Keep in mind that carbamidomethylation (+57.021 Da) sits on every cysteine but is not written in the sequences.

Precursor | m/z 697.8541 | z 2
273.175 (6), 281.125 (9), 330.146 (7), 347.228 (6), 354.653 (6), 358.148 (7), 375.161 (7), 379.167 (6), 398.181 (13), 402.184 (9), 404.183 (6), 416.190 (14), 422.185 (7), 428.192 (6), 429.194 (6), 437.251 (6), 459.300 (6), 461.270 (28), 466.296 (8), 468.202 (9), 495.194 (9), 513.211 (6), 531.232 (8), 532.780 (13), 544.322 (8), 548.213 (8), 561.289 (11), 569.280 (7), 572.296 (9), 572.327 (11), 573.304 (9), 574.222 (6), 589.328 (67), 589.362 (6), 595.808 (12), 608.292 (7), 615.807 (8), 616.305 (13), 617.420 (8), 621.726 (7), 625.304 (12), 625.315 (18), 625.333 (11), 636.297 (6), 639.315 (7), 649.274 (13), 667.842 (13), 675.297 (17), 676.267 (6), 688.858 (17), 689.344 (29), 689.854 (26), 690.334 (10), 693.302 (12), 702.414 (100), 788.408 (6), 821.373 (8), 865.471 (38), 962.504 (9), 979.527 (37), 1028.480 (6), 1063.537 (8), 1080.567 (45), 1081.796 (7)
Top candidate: GAWTNYIQNSLK
Confidence: very strong
Could also be: none found
Chemical formula: C63H95N17O19
Theoretical neutral mass: 1393.6990 Da
Explained intensity: 55%
Bonds covered: 7 of 11
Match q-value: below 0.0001
Fragment assignments: y3 (347.228); y4 (461.270); y5 (589.328); y6 (702.414); y7 (865.471); y8 (979.527); y9 (1080.567); b4 (416.190); b6 (693.302); y5-NH3 (572.296); y8-NH3 (962.504); y9-NH3 (1063.537); y10-NH3²⁺ (625.315); b4-H2O (398.181); b5-NH3 (513.211); b6-H2O (675.297); b6-NH3 (676.267); precursor-H2O²⁺ (688.858); precursor-NH3²⁺ (689.344)

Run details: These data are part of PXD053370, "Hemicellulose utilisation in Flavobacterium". Sampled organism(s): Flavobacterium sp. F52. Sample conditions: strain: DSM2064 (UW101); material: whole cells; medium: minimal A medium with xyloglucan. Proteins were digested with trypsin. The measurements were made on Orbitrap Fusion.